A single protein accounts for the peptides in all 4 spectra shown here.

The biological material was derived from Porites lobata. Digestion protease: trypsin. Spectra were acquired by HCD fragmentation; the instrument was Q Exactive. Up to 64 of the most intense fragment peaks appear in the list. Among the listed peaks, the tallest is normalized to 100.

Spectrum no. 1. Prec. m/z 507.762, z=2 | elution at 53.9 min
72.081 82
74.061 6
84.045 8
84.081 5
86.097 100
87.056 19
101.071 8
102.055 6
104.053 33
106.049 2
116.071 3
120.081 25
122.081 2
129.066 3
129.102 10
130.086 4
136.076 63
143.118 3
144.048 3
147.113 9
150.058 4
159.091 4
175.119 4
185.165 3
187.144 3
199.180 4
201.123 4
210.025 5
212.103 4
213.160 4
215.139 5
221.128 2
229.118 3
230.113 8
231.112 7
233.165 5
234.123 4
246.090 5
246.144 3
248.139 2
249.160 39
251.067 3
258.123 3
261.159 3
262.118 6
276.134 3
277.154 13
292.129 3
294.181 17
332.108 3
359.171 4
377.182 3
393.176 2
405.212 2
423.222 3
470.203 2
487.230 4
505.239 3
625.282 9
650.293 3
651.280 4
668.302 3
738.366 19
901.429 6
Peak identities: y1 +K = 147.113; y2 +F = 294.181; y3 +E = 423.222; y5 +SD = 625.282; y6 +L = 738.366; y7 +Y = 901.429; b2 +IY = 277.154; y1-H2O = 129.102; y1-NH3 = 130.086; y3-H2O = 405.212; a2 = 249.160; LS internal = 201.123; SDE internal = 332.108; imm. E-H2O = 84.045; imm. K-NH3 = 84.081; imm. L/I = 86.097; imm. E = 102.055; imm. F = 120.081; imm. Y = 136.076
Plausible peptides:
1. IYLSDEFK: 99%

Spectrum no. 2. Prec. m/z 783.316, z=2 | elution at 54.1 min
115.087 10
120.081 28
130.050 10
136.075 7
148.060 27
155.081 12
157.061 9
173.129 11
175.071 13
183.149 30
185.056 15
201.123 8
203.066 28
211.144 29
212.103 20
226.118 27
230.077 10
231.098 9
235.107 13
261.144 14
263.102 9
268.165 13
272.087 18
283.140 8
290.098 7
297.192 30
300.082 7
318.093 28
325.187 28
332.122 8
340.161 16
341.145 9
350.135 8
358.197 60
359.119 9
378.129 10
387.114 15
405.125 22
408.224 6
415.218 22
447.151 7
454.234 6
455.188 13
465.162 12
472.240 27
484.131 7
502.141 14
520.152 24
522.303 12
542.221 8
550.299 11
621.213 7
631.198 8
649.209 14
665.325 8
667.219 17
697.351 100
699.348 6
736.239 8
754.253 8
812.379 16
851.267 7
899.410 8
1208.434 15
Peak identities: y1 +E = 148.060; y2 +L = 261.144; y3 +P = 358.197; y4 +G = 415.218; y5 +G = 472.240; y7 +PQ = 697.351; y8 +D = 812.379; y9 +S = 899.410; b2 +DS = 203.066; b3 +S = 290.098; b4 +D = 405.125; b5 +D = 520.152; b6 +F = 667.219; b7 +S = 754.253; b12 = 1208.434; y1-H2O = 130.050; y5-H2O = 454.234; b2-H2O = 185.056; b3-H2O = 272.087; b4-H2O = 387.114; b5-H2O = 502.141; b6-H2O = 649.209; b7-H2O = 736.239; b8-H2O = 851.267; a2 = 175.071; GP internal = 155.081; PL-CO internal = 183.149; PL internal = 211.144; GGP internal = 212.103; PQ internal = 226.118; FS internal = 235.107; DF internal = 263.102; GPL internal = 268.165; PQG internal = 283.140; SDD-H2O internal = 300.082; SDD internal = 318.093; GGPL internal = 325.187; DFS-H2O internal = 332.122; PQGG internal = 340.161; DPQ internal = 341.145; DFS internal = 350.135; DDF internal = 378.129; SDDF internal = 465.162; PQGGPL internal = 550.299; imm. F = 120.081
Plausible peptides:
1. DSSDDFSDPQGGPLE: 99%

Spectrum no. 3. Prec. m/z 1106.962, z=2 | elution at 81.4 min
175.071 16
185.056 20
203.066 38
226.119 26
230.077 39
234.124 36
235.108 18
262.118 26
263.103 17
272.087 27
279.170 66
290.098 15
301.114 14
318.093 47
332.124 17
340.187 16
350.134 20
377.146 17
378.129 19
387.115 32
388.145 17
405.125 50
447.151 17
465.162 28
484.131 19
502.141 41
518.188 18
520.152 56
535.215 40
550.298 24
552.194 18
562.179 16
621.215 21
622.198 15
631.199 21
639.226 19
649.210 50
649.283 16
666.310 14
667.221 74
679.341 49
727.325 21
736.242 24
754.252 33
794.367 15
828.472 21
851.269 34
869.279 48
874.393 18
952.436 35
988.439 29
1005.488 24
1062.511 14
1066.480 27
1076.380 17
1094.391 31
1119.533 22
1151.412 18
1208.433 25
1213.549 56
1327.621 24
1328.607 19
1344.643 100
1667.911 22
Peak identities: y2 +FL = 279.170; y6 = 666.310; y9 +PLE = 1005.488; y10 +G = 1062.511; y11 +G = 1119.533; y13 +PQ = 1344.643; b2 +DS = 203.066; b3 +S = 290.098; b4 +D = 405.125; b5 +D = 520.152; b6 +F = 667.221; b7 +S = 754.252; b8 +D = 869.279; b10 +PQ = 1094.391; b11 +G = 1151.412; b12 +G = 1208.433; y6-NH3 = 649.283; y13-NH3 = 1327.621; b2-H2O = 185.056; b3-H2O = 272.087; b4-H2O = 387.115; b5-H2O = 502.141; b6-H2O = 649.210; b7-H2O = 736.242; b8-H2O = 851.269; b10-H2O = 1076.380; a2 = 175.071; a6 = 639.226; PQ internal = 226.119; DN internal = 230.077; NF-CO internal = 234.124; FS internal = 235.108; NF internal = 262.118; DF internal = 263.103; ADN internal = 301.114; SDD internal = 318.093; DFS-H2O internal = 332.124; PLE internal = 340.187; DFS internal = 350.134; DNF internal = 377.146; DDF internal = 378.129; SADN internal = 388.145; SDDF internal = 465.162; PQGGPL internal = 550.298
Plausible peptides:
1. DSSDDFSDPQGGPLESADNFL: 99%

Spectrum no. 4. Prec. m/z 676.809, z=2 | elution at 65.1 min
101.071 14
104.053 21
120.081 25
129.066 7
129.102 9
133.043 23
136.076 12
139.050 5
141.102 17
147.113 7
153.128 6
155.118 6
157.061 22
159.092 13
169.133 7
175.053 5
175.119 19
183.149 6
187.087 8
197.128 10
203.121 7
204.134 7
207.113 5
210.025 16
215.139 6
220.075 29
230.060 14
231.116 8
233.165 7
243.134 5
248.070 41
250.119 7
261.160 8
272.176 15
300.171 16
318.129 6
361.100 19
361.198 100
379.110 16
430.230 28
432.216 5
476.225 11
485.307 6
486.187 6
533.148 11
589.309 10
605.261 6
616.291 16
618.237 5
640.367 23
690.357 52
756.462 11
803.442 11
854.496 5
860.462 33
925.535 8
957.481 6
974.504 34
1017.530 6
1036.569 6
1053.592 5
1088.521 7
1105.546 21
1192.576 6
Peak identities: y1 +R = 175.119; y2 +W = 361.198; y3 +D = 476.225; y4 +L = 589.309; y5 +T = 690.357; y6 +I = 803.442; y7 +G = 860.462; y8 +N = 974.504; y9 +M = 1105.546; y10 +S = 1192.576; b2 +C[Carbamidomethyl]S = 248.070; b3 +M = 379.110; y8-NH3 = 957.481; y9-NH3 = 1088.521; b2-H2O = 230.060; b3-H2O = 361.100; b5-NH3 = 533.148; a1 = 133.043; a2 = 220.075; IT-H2O internal = 197.128; IT internal = 215.139; imm. M = 104.053; imm. W = 159.092
Plausible peptides:
1. C[Carbamidomethyl]SMNGITLDWR: 99%

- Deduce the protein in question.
  Uncharacterized protein (PLOB_00033580, A0ABN8NZN7).